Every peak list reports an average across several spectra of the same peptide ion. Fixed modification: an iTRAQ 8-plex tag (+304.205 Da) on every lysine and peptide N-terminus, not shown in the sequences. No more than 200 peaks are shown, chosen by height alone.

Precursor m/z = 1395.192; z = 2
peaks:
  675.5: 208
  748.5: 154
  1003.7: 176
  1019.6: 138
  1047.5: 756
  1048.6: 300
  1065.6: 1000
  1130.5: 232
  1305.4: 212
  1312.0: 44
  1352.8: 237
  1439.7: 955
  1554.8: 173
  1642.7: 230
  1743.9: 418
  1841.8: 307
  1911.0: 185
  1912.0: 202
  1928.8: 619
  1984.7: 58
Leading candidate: DNLTLWTSDMQDDAADEIK
Estimated confidence: 90%
Modifications: only the fixed ones
Theoretical neutral mass: 2788.3687 Da
Intensity explained: 75%
Assignments: y3-H2O at 675.5, b4 at 748.5, a6 at 1019.6, b6 at 1047.5, b6 iso1 at 1048.6, y7 at 1065.6, b7-H2O at 1130.5, y10 at 1439.7, y11 at 1554.8, b14 at 1911.0, b14 iso1 at 1912.0, y14 at 1928.8

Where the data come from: Species of origin: Arabidopsis thaliana. Fragmented using CID. Fragment masses are of low resolution, good to about 0.5 m/z.